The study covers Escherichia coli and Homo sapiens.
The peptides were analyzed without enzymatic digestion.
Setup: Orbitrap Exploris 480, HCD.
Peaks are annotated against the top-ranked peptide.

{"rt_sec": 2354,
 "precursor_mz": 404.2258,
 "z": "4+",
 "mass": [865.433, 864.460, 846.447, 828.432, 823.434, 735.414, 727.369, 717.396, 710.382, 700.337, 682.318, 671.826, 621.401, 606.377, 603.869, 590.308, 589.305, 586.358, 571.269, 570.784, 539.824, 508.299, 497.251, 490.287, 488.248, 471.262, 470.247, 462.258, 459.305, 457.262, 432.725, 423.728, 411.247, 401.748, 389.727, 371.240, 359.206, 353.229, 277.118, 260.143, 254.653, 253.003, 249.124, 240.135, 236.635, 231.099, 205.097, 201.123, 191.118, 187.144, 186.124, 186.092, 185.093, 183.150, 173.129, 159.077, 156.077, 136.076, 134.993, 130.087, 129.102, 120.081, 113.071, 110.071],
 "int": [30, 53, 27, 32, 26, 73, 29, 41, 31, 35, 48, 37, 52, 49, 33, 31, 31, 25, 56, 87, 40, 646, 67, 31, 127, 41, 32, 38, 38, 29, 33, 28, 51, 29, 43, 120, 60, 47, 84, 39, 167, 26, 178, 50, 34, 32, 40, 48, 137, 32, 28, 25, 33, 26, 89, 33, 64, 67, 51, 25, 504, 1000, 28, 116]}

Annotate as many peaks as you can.
156.077 y1, 411.247 y3, 508.299 y4, 254.653 y4++, 490.287 y8++, 539.824 y9++, 603.869 y10++, 277.118 b2, 488.248 b8-H2O++, 249.124 a2, 173.129 internal VT-CO, 201.123 internal VT, 231.099 internal TE, 260.143 internal MK, 353.229 internal PVR, 110.071 immonium H, 120.081 immonium F

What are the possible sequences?
FEMKVTEKIPVRH
ID confidence: 99%

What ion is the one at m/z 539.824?
The peak at m/z 539.824 is assigned to y9++, which represents the last 9 residues (VTEKIPVRH), charge 2+.